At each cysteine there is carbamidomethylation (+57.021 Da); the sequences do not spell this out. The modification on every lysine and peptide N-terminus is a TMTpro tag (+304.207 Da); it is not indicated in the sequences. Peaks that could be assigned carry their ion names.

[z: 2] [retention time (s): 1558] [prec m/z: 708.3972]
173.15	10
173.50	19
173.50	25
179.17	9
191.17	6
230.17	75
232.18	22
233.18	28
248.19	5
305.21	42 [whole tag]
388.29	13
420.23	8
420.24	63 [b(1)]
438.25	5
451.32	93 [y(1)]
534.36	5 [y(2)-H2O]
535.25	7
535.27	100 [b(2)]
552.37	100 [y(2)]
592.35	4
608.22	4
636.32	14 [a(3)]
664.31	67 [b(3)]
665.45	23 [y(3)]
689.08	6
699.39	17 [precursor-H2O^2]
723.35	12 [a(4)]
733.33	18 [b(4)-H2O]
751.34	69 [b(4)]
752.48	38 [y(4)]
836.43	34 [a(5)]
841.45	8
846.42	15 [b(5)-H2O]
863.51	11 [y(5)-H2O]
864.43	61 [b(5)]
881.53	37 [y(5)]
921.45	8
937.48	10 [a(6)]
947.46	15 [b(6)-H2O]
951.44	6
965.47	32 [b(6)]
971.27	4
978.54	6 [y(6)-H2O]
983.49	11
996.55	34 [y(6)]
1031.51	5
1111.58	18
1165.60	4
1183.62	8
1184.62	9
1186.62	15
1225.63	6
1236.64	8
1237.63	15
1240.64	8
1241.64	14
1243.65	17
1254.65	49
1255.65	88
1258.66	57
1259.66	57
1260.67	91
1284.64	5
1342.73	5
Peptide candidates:
- DDESLTK [0.99]
Modifications: only the fixed ones
Formula: C48[13C]14H104N10[15N]4O22
Monoisotopic mass: 1414.7801 Da
Mass error: -0.2 ppm
Matched intensity: 55%
From protein: Rho GDP dissociation inhibitor beta (Arhgdib, A0A8I5ZXI2)
Residues: 83-89
Measured neutral mass: 1414.780 Da
Order taken from the database: none

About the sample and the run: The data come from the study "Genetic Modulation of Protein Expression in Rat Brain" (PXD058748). The sample was prepared from Rattus norvegicus. Conditions of this sample: material: whole brain. The peptides come from proteins digested with trypsin. These are HCD spectra acquired on Orbitrap Fusion.